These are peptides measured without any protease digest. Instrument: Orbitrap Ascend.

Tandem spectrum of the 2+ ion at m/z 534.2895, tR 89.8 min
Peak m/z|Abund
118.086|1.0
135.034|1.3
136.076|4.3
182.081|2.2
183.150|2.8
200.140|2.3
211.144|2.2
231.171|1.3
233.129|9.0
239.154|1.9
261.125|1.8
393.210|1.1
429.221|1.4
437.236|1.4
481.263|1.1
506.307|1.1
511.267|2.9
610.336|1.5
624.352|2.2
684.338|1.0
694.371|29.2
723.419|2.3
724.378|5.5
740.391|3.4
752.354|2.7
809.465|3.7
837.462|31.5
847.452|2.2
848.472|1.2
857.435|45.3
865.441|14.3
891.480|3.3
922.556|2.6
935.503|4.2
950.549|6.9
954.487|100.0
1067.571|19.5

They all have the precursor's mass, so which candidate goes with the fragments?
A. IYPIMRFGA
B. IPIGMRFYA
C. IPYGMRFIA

C, sequence IPYGMRFIA.

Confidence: 99%
Ions assigned:
y8	954.487
y7	857.435
y6	694.371
prec	1067.571
b7	865.441
internal PY-CO	233.129
imm(Y)	136.076
a2	183.150
internal PYGMRF	752.354
b2	211.144
internal PY	261.125
y7²⁺	429.221
y4	506.307
Apparently also in the isolation window: IPYHIVNIV (2+, m/z 534.32): y1 118.086, y2 231.171, b4 511.267, b5 624.352, b6 723.419, b7 837.462, b8 950.549